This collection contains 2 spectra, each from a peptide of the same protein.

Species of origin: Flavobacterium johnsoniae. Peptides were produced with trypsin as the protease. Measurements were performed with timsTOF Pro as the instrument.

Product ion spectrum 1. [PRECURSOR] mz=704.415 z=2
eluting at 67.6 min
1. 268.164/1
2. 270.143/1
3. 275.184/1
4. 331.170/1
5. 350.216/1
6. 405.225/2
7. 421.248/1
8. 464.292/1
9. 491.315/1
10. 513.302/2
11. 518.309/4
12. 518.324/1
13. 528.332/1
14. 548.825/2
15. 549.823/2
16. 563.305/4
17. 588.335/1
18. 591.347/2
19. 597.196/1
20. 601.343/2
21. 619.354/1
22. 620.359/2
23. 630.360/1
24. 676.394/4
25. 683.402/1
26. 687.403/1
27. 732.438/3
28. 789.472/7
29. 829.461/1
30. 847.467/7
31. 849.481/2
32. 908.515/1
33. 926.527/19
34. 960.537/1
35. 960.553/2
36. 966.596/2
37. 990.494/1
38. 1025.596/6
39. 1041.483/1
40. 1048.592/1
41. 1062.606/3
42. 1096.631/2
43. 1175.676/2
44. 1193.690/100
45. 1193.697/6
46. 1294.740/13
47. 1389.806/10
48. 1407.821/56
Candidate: ITPAVHIITDLSK
Posterior probability: 0.99
Matched peaks:
int. PAV	268.164
int. TPA	270.143
int. VHI	350.216
int. PAVH	405.225
b5-H2O	464.292
y9++	513.302
int. PAVHI	518.309
y10++	548.825
y5	563.305
y11-H2O++	588.335
b6-H2O	601.343
b6	619.354
y6	676.394
b7	732.438
y7	789.472
y8-H2O	908.515
y8	926.527
y9	1025.596
y10	1096.631
y11-H2O	1175.676
y11	1193.690
y12	1294.740
prec	1407.821

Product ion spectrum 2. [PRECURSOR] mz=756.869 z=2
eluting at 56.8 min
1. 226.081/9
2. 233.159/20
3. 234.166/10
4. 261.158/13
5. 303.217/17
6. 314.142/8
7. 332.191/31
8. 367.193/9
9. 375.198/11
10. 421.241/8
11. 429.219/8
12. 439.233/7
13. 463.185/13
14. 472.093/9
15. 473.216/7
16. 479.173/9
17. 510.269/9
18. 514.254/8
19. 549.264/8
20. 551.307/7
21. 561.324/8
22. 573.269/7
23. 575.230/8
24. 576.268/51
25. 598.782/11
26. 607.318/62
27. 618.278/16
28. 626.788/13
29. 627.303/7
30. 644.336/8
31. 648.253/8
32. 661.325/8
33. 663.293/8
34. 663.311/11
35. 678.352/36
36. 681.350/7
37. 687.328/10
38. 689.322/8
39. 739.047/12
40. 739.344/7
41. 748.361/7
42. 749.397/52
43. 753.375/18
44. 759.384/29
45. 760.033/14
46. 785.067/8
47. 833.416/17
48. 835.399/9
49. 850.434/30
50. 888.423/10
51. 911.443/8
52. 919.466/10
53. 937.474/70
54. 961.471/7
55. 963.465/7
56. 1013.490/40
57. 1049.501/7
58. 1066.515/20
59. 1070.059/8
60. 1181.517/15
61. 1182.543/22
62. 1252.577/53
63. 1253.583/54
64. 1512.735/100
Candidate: FIADESTAAGQQFK
Posterior probability: 0.99
Matched peaks:
b2	261.158
int. GQQ	314.142
b3	332.191
y7++	375.198
b4-H2O	429.219
b5	576.268
y5	607.318
y12-NH3++	618.278
y12++	626.788
y6-NH3	661.325
b6	663.293
y6	678.352
prec-NH3++	748.361
y7	749.397
y8-NH3	833.416
b8	835.399
y8	850.434
b9-H2O	888.423
y9-H2O	919.466
y9	937.474
y10-NH3	1049.501
y10	1066.515
y12	1252.577
y12 isotope	1253.583
prec	1512.735

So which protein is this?
Copper-binding protein MbnP-like domain-containing protein (SAMN05444388_102587, A0A1M5JL08).

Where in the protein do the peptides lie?
FIADESTAAGQQFK (94-107), ITPAVHIITDLSK (207-219).

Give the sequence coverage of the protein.
Sequence coverage is 10% (27 of 266 residues).